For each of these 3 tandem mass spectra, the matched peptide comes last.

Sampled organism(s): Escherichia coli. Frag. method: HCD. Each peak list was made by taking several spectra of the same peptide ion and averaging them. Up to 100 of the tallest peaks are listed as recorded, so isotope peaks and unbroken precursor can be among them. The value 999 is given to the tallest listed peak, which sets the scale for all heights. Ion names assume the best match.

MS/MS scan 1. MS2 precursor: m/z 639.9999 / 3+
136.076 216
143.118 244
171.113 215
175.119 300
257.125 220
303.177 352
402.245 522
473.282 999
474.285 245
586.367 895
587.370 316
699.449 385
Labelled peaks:
143.118	int(AV-CO)
171.113	int(AV)
175.119	y1
257.125	b3
303.177	y3
402.245	y4
473.282	y5
474.285	y5 isotope
586.367	y6
587.370	y6 isotope
699.449	y7
Potential peptides:
- AANFAVQEC(+57.02)DLLIAVGAR (90%)
Explained intensity: 96%; From protein: Putative acetolactate synthase isozyme 2 large subunit (ilvG, P0DP89); Location: 255-272; Residues the ladder does not order: A1-N3, F4-L11, G16-A17

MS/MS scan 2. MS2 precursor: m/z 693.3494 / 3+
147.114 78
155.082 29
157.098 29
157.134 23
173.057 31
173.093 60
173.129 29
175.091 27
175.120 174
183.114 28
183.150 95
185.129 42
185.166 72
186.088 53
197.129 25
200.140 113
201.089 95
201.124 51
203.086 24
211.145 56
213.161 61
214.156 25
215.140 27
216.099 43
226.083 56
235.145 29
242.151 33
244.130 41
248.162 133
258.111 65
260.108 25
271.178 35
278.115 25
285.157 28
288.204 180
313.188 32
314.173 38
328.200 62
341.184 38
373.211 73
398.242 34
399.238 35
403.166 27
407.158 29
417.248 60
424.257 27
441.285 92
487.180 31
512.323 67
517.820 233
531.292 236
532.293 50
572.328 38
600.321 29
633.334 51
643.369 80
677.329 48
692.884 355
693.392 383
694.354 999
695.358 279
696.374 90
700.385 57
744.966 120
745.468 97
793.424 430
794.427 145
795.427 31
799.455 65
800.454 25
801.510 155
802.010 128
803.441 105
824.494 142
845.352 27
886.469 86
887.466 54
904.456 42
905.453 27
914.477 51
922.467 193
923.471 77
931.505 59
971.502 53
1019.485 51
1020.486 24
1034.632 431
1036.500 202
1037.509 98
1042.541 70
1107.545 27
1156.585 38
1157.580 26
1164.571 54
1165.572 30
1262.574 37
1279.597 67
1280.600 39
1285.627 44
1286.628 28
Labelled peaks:
157.098	int(GV)
157.134	int(IA-CO)
173.057	int(DG)
175.091	int(AM-CO)
175.120	y1
183.114	b2-NH3
185.129	int(IA)
186.088	int(AN)
200.140	b2
203.086	int(AM)
214.156	int(QI-CO)
242.151	int(QI)
260.108	int(AMG)
271.178	y2-NH3
278.115	int(YN)
288.204	y2
313.188	int(QIA)
328.200	b3
399.238	y3-H2O
403.166	int(MGVD)
407.158	int(YNE)
417.248	y3
424.257	b4-NH3
441.285	b4
512.323	b5
531.292	y4
532.293	y4 isotope
643.369	b6
677.329	y5-NH3
700.385	b7
793.424	y6
794.427	y6 isotope
795.427	y6 2nd isotope
799.455	b8
800.454	b8 isotope
904.456	y7-H2O
905.453	y7-H2O isotope
914.477	b9
922.467	y7
923.471	y7 isotope
971.502	b10
1019.485	y8-NH3
1020.486	y8-NH3 isotope
1042.541	b11
1107.545	y9
1156.585	b12
1157.580	b12 isotope
1164.571	y10
1165.572	y10 isotope
1262.574	y11-NH3
1279.597	y11
1280.600	y11 isotope
1285.627	b13
1286.628	b13 isotope
Potential peptides:
- AKQIAMGVDGANEVYNEIR (99%)
Explained intensity: 39%; From protein: Outer membrane lipoprotein DolP (dolP, P64596); Location: 94-112; Residues the ladder does not order: A1-K2, V14-Y15

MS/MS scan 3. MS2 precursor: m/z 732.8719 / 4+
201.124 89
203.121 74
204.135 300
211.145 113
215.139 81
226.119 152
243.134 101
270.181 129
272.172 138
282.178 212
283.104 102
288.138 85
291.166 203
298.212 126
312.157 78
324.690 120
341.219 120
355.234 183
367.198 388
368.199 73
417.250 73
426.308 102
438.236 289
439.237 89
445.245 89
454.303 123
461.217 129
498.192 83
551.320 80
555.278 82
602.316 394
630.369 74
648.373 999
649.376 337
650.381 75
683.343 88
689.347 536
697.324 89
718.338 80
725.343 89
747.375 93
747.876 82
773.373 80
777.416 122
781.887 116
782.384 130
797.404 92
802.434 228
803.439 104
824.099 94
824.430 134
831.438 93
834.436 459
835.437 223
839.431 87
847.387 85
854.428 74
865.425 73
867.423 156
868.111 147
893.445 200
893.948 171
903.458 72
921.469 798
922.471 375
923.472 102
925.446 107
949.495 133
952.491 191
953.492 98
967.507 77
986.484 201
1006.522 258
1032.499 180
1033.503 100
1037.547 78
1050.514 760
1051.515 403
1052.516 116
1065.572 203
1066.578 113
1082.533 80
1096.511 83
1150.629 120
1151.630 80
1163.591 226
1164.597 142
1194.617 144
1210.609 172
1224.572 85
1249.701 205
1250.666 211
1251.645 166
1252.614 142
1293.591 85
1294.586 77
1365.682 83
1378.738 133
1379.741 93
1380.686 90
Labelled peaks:
201.124	int(SL)
204.135	y2
211.145	int(PL)
215.139	int(LE-CO)
243.134	int(LE)
270.181	int(IGV)
282.178	int(PLA)
288.138	int(GVM)
298.212	b3
324.690	y6++
355.234	b4
367.198	y3
368.199	y3 isotope
426.308	a5
438.236	y4
439.237	y4 isotope
445.245	int(PLAY)
454.303	b5
551.320	y5
648.373	y6
649.376	y6 isotope
650.381	y6 2nd isotope
777.416	y7
834.436	y8
835.437	y8 isotope
903.458	y9-H2O
921.469	y9
922.471	y9 isotope
923.472	y9 2nd isotope
1032.499	y10-H2O
1033.503	y10-H2O isotope
1037.547	b10
1050.514	y10
1051.515	y10 isotope
1052.516	y10 2nd isotope
1150.629	b11
1151.630	b11 isotope
1163.591	y11
1164.597	y11 isotope
1249.701	b12
1378.738	b13
1379.741	b13 isotope
Potential peptides:
- AIIGVMVESHLVEGN(+0.98)QSLESGEPLAYGK (98%)
Explained intensity: 54%; From protein: Phospho-2-dehydro-3-deoxyheptonate aldolase, Phe-sensitive (aroG, P0AB91); Location: 295-322; Residues the ladder does not order: A1-I3, M6-H10, G14-S17, G27-K28